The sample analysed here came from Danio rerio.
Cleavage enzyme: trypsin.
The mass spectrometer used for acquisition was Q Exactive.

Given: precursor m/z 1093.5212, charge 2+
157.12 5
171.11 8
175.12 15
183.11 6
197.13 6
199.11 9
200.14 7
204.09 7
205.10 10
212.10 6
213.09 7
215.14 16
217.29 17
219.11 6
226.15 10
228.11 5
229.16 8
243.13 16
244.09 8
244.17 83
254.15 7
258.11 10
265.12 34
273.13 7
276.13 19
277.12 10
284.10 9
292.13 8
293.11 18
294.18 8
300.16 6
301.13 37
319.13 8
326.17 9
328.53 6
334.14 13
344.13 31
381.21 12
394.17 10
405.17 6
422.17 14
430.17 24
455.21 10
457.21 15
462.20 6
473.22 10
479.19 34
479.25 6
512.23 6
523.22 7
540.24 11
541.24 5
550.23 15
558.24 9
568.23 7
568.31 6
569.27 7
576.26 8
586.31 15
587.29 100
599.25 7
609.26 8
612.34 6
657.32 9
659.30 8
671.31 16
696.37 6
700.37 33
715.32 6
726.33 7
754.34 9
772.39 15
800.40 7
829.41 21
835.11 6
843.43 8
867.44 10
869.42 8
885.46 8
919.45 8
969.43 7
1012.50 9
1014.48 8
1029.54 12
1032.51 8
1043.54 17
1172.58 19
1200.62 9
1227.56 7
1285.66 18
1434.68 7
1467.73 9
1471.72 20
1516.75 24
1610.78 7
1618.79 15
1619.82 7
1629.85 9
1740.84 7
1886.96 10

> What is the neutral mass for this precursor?
It is 2185.028 Da, since (m/z − 1.00728) × 2 gives that value.

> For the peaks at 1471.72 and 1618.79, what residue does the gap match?
Gap of 147.07 observed, consistent with residue mass 147.07 for phenylalanine (F).

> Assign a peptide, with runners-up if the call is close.
- EYFGAFGEIETIELPMDPK [very high, 99%]

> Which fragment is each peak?
226.15 is y2-H2O | 244.17 is y2 | 265.12 is a2 | 276.13 is int FGA | 293.11 is b2 | 300.16 is int GEI | 334.14 is int FGE | 344.13 is int PMD | 405.17 is int AFGE | 422.17 is b3-H2O | 457.21 is int LPMD | 473.22 is int EIET | 479.19 is b4-H2O | 540.24 is a5 | 550.23 is b5-H2O | 568.23 is b5 | 569.27 is y5-H2O | 587.29 is y5 | 700.37 is y6 | 715.32 is b6 | 829.41 is y7 | 1043.54 is y9 | 1172.58 is y10 | 1285.66 is y11 | 1471.72 is y13 | 1618.79 is y14